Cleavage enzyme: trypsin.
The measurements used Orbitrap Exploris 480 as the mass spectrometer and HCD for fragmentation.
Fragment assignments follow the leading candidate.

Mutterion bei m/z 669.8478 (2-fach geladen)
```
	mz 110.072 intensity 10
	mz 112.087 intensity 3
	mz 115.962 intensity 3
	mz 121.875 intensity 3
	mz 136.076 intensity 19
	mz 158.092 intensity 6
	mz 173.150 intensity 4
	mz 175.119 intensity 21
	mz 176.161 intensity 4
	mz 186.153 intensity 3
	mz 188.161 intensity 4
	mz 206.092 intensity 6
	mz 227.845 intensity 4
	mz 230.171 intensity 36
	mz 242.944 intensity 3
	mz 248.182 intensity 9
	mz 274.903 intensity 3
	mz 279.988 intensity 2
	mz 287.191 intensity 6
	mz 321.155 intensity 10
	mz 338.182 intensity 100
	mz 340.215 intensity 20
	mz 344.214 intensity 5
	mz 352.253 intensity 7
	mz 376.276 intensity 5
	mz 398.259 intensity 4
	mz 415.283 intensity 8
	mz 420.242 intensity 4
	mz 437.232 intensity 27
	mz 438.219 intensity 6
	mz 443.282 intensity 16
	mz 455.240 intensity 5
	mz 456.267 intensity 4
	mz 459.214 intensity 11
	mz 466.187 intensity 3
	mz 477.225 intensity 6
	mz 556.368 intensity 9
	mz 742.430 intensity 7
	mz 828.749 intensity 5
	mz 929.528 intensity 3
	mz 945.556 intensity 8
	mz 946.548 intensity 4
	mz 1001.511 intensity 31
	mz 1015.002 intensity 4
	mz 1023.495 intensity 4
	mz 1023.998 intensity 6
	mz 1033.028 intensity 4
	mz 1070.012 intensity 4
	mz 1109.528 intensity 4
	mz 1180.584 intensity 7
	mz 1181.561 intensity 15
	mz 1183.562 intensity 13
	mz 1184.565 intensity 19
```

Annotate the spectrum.
112.087 [Imm-R-NH3], 136.076 [Imm-Y], 158.092 [y1-NH3], 175.119 [y1], 230.171 [tag ion], 287.191 [b1], 321.155 [y2-NH3], 338.182 [y2], 344.214 [b2], 415.283 [a3], 443.282 [b3], 556.368 [b4], 742.430 [b6], 1001.511 [b9]

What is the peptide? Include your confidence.
(+229.16)-GGVLDASGDYR
Confidence: 99%

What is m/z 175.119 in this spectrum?
The peak at m/z 175.119 comes from y1, that is, the last residue (R), charge 1+.

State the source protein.
Beta-1,4-glucuronyltransferase 1 (B4GAT1, O43505), residues 70 to 80.

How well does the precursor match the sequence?
The m/z calculates to 669.8462, so the error is +2.4 ppm.